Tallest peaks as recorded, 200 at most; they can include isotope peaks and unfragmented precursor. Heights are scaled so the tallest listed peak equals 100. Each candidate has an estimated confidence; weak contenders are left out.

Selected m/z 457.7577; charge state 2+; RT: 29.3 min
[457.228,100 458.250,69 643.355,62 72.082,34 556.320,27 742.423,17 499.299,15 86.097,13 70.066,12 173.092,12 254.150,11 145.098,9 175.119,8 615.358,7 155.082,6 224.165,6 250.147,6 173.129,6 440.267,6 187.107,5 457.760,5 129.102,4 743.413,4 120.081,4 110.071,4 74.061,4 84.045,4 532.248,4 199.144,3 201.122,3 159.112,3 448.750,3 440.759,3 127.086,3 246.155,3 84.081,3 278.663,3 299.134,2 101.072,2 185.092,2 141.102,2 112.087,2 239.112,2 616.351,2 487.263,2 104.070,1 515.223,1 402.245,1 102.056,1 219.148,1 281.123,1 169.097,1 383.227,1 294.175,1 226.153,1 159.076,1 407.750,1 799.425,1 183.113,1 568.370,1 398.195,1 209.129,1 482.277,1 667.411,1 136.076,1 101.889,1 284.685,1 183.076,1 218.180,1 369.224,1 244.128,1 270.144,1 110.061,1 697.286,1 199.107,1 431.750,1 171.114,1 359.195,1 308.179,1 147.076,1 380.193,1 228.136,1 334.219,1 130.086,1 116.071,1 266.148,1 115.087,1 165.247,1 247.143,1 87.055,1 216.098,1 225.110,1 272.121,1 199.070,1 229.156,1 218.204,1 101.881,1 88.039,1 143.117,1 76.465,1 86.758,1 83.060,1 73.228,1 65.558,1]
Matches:
1. ATVSGPGVAR | 99%
Mods: none | Matched intensity: 47% | Cleavages seen: 7 of 9 | From protein: CDK5 and ABL1 enzyme substrate 1 (CABLES1, Q8TDN4)
Assigned peaks:
y(1): 175.119
y(2): 246.155
y(4): 402.245
y(5): 499.299
y(6): 556.320
y(6)^2+: 278.663
y(7): 643.355
y(8): 742.423
b(2): 173.092
b(4): 359.195
y(5)-NH3: 482.277
b(2)-H2O: 155.082
b(3)-H2O: 254.150
a(2): 145.098
parent-H2O^2+: 448.750
parent^2+: 457.760
internal-VA-CO: 143.117
internal-VS-CO: 159.112
internal-VS-H2O: 169.097
internal-VA: 171.114
internal-TV-CO: 173.129
internal-TV-H2O: 183.113
internal-VS: 187.107
internal-TV: 201.122
internal-GVA: 228.136
internal-VSG: 244.128
internal-SGPG: 299.134
immonium P: 70.066
immonium V: 72.082
immonium T: 74.061
immonium R-NH3: 112.087

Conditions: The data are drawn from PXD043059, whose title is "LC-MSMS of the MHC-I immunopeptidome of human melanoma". The sample was taken from Homo sapiens. Sample preparation did not include digestion with a protease. Measurements were performed with orbitrap as the instrument.